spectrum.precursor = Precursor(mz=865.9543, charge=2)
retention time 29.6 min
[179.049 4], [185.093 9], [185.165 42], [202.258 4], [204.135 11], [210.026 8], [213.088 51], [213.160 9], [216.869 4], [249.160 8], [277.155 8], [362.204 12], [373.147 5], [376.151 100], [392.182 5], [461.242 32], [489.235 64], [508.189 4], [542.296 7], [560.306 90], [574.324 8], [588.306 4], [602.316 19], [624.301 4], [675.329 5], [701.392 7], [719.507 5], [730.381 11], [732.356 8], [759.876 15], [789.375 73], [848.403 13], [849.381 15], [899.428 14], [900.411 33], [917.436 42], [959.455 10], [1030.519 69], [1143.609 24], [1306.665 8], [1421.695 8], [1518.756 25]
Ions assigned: y2 +GK at 204.135; y4 +GT at 362.204; y6 +PT at 560.306; y7 +D at 675.329; y8 +G at 732.356; y9 +G at 789.375; y10 +Q at 917.436; y11 +I at 1030.519; y12 +I at 1143.609; y13 +Y at 1306.665; y14 +D at 1421.695; y15 +P at 1518.756; y15(2+) at 759.876; b2 +VI at 213.160; b5 +PDY at 588.306; b6 +I at 701.392; y6-18 at 542.296; y10-18 at 899.428; y10-17 at 900.411; a2 at 185.165; int. PD-28 at 185.093; int. PD at 213.088; int. YI-28 at 249.160; int. YI at 277.155; int. PDY at 376.151; int. DYI at 392.182; int. IPDY at 489.235; int. PDYII at 602.316; int. PDYIIQ at 730.381
Sequence: VIPDYIIQGGDPTGTGK
How sure: 99%
Modified residues: none; Chemical formula: C77H123N19O26; Theoretical neutral mass: 1729.8887 Da; Precursor error: +3.1 ppm; Explained intensity: 87%; Bond coverage: 12 of 16; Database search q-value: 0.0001; Observed mass: 1729.894 Da; Order not shown by the fragments: V1-I2, P12-T13, G14-T15, G16-K17

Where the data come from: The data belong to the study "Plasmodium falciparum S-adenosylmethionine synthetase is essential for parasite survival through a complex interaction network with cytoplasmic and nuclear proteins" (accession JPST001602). The sample: organism: Plasmodium falciparum; strain: NF54; extract: streptavidin pull-down of biotinylated proteins; method: nanoLC-MS/MS Orbitrap Exploris 480 DDA positive mode. Protease for the digest: trypsin. Spectra were acquired by HCD fragmentation.